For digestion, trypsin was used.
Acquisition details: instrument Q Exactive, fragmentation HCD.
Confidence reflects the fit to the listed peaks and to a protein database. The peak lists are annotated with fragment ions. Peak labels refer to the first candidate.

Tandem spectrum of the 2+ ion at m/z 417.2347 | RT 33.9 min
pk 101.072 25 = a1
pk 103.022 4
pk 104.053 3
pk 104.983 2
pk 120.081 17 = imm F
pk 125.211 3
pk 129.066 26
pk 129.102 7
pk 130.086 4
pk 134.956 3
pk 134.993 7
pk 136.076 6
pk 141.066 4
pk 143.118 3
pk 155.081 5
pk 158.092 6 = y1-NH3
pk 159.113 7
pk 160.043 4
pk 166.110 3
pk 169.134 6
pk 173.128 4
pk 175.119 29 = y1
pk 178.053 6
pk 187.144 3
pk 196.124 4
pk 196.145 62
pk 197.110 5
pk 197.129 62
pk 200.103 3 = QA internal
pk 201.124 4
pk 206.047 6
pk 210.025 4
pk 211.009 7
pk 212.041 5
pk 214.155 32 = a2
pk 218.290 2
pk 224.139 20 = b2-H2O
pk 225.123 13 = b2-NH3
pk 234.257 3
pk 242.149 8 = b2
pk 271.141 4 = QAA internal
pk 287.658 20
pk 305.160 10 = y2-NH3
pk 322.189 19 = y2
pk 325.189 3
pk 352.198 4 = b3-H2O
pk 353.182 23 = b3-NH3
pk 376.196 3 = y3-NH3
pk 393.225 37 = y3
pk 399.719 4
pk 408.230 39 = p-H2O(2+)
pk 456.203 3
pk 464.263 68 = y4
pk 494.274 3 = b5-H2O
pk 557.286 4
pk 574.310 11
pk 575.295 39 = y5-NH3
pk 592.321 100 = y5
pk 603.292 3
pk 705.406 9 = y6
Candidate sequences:
1) QIQAAFR: 99%
Mods: none
Mass error: -0.8 ppm
Explained intensity: 61%
Observed mass: 832.455 Da
Order not fixed by the main ion series: none